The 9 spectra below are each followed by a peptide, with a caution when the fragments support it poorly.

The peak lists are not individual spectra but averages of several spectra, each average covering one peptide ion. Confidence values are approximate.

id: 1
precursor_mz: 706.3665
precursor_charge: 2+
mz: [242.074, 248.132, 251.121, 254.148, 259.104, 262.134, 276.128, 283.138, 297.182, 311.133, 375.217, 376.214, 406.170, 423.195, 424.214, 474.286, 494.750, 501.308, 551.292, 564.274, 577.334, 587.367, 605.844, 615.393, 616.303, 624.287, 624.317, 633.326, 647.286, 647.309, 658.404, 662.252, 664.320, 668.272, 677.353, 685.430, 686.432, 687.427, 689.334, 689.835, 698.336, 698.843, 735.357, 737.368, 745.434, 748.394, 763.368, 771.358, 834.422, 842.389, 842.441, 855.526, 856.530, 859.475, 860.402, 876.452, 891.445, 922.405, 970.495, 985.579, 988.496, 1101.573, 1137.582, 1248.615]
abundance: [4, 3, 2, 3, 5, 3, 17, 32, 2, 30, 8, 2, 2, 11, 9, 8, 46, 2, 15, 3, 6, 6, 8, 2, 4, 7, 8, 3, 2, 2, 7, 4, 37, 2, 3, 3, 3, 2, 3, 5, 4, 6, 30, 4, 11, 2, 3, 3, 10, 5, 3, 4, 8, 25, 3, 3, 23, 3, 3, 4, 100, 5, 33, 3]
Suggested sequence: FYLPGVAPSDFAK 99%
Chemical formula: C69H98N14O18
Ion assignments: 988.50 = y10, 494.75 = y10 2+, 664.32 = y6, 283.14 = a2, 311.13 = b2, 735.36 = y7, 891.45 = y9, 551.29 = y11 2+, 834.42 = y8, 424.21 = b3, 624.32 = y12-NH3 2+, 1101.57 = y11, 677.35 = b6, 970.50 = y10-H2O, 254.15 = int(PGV), 748.39 = b7, 647.29 = y6-NH3

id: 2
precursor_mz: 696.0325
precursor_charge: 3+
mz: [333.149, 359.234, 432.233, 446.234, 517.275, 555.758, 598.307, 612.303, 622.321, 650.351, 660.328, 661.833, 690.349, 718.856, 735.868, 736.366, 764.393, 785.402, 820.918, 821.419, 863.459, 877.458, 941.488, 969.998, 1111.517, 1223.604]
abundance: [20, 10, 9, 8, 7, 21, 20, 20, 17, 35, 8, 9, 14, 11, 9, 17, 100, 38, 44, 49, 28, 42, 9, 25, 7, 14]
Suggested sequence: FGQLAVAHN[+0.9840]GNLVNYQALR 85%; else FGQLAVAHNGN[+0.9840]LVNYQALR 15%
The doubt is over which residue is modified.
Chemical formula: C93H144N28O27
Ion assignments (top candidate): 764.39 = y6, 821.42 = y15 2+ isotope, 820.92 = y15 2+, 877.46 = y16 2+, 785.40 = y14 2+, 650.35 = y5, 863.46 = y7, 970.00 = y18 2+, 555.76 = b11 2+, 333.15 = b3, 612.30 = b12 2+, 690.35 = precursor-NH3 3+, 1223.60 = b12, 718.86 = b14 2+, 359.23 = y3, 432.23 = y7 2+, 735.87 = y13 2+, 661.83 = b13 2+, 941.49 = y17 2+, 446.23 = b4, 517.28 = b5

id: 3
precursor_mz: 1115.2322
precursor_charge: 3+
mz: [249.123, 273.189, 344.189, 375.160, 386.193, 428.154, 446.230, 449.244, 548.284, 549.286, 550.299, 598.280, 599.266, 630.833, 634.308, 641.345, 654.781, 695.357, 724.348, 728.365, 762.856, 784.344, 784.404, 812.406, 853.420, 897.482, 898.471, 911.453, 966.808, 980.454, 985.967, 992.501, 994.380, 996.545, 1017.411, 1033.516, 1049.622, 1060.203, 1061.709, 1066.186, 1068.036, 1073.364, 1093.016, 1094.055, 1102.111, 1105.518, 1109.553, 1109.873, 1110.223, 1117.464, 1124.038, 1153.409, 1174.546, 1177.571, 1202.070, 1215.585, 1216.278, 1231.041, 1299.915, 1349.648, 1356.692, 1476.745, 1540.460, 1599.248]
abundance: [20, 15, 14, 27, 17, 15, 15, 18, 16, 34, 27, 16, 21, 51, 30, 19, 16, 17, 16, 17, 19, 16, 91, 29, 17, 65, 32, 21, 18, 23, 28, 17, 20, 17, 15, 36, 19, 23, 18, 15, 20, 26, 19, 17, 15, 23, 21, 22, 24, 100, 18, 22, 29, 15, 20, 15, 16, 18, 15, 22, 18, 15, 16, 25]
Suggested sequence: FTISGQPIFHFVGTSTFSEYTVIHVGC[+57.0215]LAK 90%
Chemical formula: C156H231N37O43S | Protein's organism: Zea mays
Ion assignments: 784.40 = y7, 897.48 = y8, 630.83 = y11 2+, 1033.52 = b19-H2O 2+, 549.29 = y10 2+, 898.47 = y8 isotope, 634.31 = b6, 1174.55 = b21 2+, 812.41 = y14 2+, 1599.25 = b29 2+, 1110.22 = precursor-NH3 3+ 2nd isotope, 1109.87 = precursor-NH3 3+ isotope, 1109.55 = precursor-NH3 3+, 249.12 = b2, 449.24 = b4, 1124.04 = b20 2+, 1356.69 = b12-H2O, 996.55 = y9, 695.36 = y12 2+, 386.19 = int(ISGQ), 548.28 = y5, 1215.59 = b22-NH3 2+, 1476.75 = y13, 1066.19 = y29 3+, 344.19 = b3-H2O

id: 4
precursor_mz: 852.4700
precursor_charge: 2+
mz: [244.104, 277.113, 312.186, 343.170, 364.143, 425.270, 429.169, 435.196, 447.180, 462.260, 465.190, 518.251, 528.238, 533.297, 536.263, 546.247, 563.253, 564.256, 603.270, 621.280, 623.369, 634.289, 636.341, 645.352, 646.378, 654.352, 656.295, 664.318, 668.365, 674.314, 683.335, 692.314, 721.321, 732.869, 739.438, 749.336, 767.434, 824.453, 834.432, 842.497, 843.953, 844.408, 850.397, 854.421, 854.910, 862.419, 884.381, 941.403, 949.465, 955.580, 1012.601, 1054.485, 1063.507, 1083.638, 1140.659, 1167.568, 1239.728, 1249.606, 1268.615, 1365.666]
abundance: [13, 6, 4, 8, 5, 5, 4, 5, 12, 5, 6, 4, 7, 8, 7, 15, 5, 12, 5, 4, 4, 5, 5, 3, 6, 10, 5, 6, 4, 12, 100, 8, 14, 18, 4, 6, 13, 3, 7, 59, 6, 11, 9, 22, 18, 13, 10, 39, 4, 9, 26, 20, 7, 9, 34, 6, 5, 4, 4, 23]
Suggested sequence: FESTVGAGLPVIASVTR 99%
Chemical formula: C76H126N20O24
Ion assignments: 842.50 = y8, 1140.66 = y12, 1012.60 = y10, 546.25 = b5-H2O, 862.42 = b9, 564.26 = b5, 447.18 = b4-H2O, 844.41 = b9-H2O, 1083.64 = y11, 955.58 = y9, 692.31 = b7, 533.30 = y5, 536.26 = a5, 834.43 = a9, 843.95 = precursor-NH3 2+, 646.38 = y6, 277.11 = b2, 465.19 = b4, 664.32 = a7, 749.34 = b8, 1239.73 = y13, 364.14 = b3, 603.27 = b6-H2O, 462.26 = y4, 621.28 = b6

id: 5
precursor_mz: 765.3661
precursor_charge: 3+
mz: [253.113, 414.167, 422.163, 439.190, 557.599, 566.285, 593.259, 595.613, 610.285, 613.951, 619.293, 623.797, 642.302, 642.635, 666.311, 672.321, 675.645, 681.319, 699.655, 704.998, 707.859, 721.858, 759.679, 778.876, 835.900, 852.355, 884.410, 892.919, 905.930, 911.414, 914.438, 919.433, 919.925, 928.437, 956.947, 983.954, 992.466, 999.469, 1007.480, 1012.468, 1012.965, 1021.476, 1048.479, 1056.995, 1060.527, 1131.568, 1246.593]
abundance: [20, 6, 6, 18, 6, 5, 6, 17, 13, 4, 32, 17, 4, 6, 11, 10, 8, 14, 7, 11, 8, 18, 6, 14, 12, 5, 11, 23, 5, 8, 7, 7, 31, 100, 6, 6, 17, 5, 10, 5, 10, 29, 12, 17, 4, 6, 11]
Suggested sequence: GPLENLADHIADPVNNNAWAY 50%; else GPLENLADHLADPVNNNAWAY 50%
Leucine and isoleucine cannot be told apart here.
Ion assignments (top candidate): 928.44 = b18 2+, 919.93 = b18-NH3 2+, 1021.48 = b19 2+, 892.92 = b17 2+, 253.11 = y2, 439.19 = y3, 721.86 = b14 2+, 623.80 = b12 2+, 1057.00 = b20 2+, 778.88 = b15 2+, 610.29 = int(PVNNNA), 835.90 = b16 2+, 1048.48 = y9, 1246.59 = b12, 884.41 = b17-NH3 2+, 1012.97 = b19-NH3 2+, 672.32 = b13 2+, 919.43 = b18-H2O 2+, 759.68 = precursor-NH3 3+, 1131.57 = b11, 414.17 = int(NNNA), 1012.47 = b19-H2O 2+, 852.36 = y7, 566.29 = b11 2+, 1060.53 = b10

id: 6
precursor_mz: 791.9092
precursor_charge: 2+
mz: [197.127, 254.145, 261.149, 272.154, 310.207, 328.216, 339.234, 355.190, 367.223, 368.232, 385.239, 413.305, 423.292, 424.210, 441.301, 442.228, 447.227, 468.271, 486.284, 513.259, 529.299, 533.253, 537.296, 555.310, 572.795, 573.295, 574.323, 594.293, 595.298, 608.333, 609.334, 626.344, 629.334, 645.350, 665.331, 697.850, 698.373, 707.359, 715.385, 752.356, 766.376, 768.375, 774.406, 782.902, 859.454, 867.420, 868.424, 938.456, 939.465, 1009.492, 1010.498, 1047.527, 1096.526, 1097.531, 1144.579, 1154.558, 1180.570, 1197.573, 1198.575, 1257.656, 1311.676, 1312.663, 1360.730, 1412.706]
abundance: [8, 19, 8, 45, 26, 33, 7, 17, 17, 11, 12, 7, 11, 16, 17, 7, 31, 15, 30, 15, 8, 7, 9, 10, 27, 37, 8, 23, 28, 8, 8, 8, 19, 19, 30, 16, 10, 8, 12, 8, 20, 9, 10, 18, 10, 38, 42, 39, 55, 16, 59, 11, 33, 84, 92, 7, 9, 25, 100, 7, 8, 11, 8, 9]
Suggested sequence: GITITSAATTAFWN[+0.9840]K 99%
Chemical formula: C72H111N17O23
Ion assignments: 1198.58 = y11, 1097.53 = y10, 1010.50 = y9, 939.47 = y8, 272.15 = b3, 868.42 = y7, 486.28 = b5, 595.30 = y4, 254.15 = b3-H2O, 782.90 = precursor-H2O 2+, 367.22 = b4-H2O, 697.85 = y13-H2O 2+, 468.27 = b5-H2O, 385.24 = b4, 715.39 = b8, 1312.66 = y12 isotope, 555.31 = b6-H2O, 1180.57 = y11-H2O, 1412.71 = y13, 1311.68 = y12, 626.34 = b7-H2O

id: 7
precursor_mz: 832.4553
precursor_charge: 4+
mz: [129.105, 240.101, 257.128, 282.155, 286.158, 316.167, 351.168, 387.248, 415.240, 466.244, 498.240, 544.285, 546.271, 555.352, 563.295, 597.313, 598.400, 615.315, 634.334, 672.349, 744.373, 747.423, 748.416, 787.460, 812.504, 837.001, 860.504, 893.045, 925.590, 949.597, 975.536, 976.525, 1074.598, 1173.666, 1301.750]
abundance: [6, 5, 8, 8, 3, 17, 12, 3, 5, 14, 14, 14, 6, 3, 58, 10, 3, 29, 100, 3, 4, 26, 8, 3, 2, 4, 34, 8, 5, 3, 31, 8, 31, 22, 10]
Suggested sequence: EAPAFVEQATEQQILVTGIKVVDLLAPYQR 90%
Chemical formula: C151H244N38O46 | Protein's organism: Zea mays
Ion assignments: 634.33 = y5, 563.30 = y4, 860.50 = y7, 1074.60 = y9, 975.54 = y8, 615.32 = b6, 747.42 = y6, 1173.67 = y10, 316.17 = int(PAF), 498.24 = b5-H2O, 466.24 = y3, 544.29 = int(PAFVE), 351.17 = b4-H2O, 1301.75 = y11, 597.31 = b6-H2O, 748.42 = y6 isotope, 976.53 = y8 isotope, 257.13 = int(QQ), 282.16 = y4 2+, 893.05 = y16 2+, 546.27 = y4-NH3, 415.24 = int(PAFV), 744.37 = b7, 672.35 = int(PAFVEQ), 286.16 = y2-NH3, 949.60 = y17 2+

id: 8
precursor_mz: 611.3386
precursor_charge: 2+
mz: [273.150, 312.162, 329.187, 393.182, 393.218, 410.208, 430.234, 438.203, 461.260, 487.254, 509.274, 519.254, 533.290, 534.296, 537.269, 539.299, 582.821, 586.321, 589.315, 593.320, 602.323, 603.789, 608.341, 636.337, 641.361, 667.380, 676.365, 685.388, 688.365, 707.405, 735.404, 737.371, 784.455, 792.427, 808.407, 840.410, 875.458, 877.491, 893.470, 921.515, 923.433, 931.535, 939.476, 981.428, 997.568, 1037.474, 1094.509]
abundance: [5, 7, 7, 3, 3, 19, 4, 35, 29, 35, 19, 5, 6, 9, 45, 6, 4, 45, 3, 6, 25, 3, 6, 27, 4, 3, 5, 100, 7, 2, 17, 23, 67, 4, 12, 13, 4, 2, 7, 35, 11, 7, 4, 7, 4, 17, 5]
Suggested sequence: GSGVHVVVGTPGR 99%
Chemical formula: C52H88N18O16
Ion assignments: 685.39 = y7, 784.46 = y8, 537.27 = b6, 586.32 = y6, 921.52 = y9, 438.20 = b5, 487.25 = y5, 461.26 = y9 2+, 636.34 = b7, 602.32 = precursor-H2O 2+, 509.27 = a6, 410.21 = a5, 735.40 = b8, 329.19 = y3, 312.16 = y3-NH3, 893.47 = b10, 608.34 = a7, 539.30 = y11 2+, 519.25 = b6-H2O, 792.43 = b9, 430.23 = y4, 875.46 = b10-H2O, 582.82 = y12 2+, 393.22 = int(GVHV), 667.38 = y7-H2O, 707.41 = a8

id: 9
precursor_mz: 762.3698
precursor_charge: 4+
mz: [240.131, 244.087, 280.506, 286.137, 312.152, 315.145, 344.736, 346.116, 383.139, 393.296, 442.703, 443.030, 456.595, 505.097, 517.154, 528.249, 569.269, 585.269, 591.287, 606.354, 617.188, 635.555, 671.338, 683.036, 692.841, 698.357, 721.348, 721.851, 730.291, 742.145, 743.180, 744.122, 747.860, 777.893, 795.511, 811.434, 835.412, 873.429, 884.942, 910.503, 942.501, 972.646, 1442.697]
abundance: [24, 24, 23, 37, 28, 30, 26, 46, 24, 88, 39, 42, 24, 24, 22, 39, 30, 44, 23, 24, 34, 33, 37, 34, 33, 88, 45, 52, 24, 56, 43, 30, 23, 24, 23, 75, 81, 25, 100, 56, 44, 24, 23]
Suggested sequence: GGAYTGEISAEQ[+0.9840]LVDIGC[+57.0215]QWVILGHSER 90%
Chemical formula: C132H204N36O45S
Ion assignments: 884.94 = y15 2+, 698.36 = y6, 835.41 = y14 2+, 811.43 = y7, 910.50 = y8, 721.85 = y12 2+ isotope, 346.12 = int(GC[+57.0215]Q), 721.35 = y12 2+, 585.27 = y5, 528.25 = y4, 286.14 = int(DIG), 692.84 = y11 2+, 777.89 = y13 2+

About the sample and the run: Sample from Zea mays. The spectra were recorded with CID fragmentation.